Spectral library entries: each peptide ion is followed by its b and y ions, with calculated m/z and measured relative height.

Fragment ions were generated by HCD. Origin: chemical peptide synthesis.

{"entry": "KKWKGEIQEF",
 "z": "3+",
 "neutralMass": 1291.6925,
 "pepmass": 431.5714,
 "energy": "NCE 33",
 "mzs": [129.102, 166.086, 257.197, 295.129, 379.221, 435.763, 443.277, 499.793, 564.314, 571.371, 628.393, 757.436],
 "intensities": [49, 100, 8, 1, 9, 26, 11, 10, 4, 4, 1, 9],
 "assignment": ["b2++", "y1+", "b2+", "y2+", "b6++", "b7++", "b3+", "b8++", "b9++", "b4+", "b5+", "b6+"]}

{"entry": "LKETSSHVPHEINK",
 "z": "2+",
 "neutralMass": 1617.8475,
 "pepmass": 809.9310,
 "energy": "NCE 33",
 "mzs": [147.113, 242.186, 261.156, 371.229, 374.240, 472.277, 503.282, 558.793, 559.309, 623.315, 624.820, 640.341, 646.341, 679.857, 689.341, 736.878, 737.394, 753.389, 783.400, 836.462, 882.468, 973.521, 979.521, 1060.553, 1116.580, 1147.585, 1245.622, 1248.633, 1358.706, 1377.676],
 "intensities": [5, 12, 26, 12, 12, 3, 10, 3, 3, 17, 6, 6, 3, 11, 17, 17, 100, 13, 13, 14, 54, 8, 2, 6, 4, 7, 11, 12, 10, 12],
 "assignment": ["y1+", "b2+", "y2+", "b3+", "y3+", "b4+", "y4+", "b10++", "b5+", "b11++", "y11++", "y5+", "b6+", "b12++", "y12++", "b13++", "y6+", "y13++", "b7+", "y7+", "b8+", "y8+", "b9+", "y9+", "b10+", "y10+", "b11+", "y11+", "b12+", "y12+"]}

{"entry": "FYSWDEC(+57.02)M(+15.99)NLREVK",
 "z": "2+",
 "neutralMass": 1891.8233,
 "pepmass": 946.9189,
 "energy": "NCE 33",
 "mzs": [147.113, 246.181, 311.139, 398.171, 758.452, 791.853, 1065.518, 1194.561, 1309.588, 1582.699],
 "intensities": [47, 42, 100, 66, 35, 63, 51, 49, 63, 32],
 "assignment": ["y1+", "y2+", "b2+", "b3+", "y6+", "y12++", "y8+", "y9+", "y10+", "y12+"]}

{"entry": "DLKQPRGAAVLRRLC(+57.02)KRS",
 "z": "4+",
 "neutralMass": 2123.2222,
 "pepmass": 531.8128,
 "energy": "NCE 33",
 "mzs": [106.050, 229.118, 410.235, 485.272, 488.285, 518.799, 547.326, 590.013, 632.711],
 "intensities": [28, 10, 4, 6, 4, 6, 21, 35, 100],
 "assignment": ["y1+", "b2+", "y6++", "b4+", "y7++", "b10++", "y14+++", "y15+++", "y16+++"]}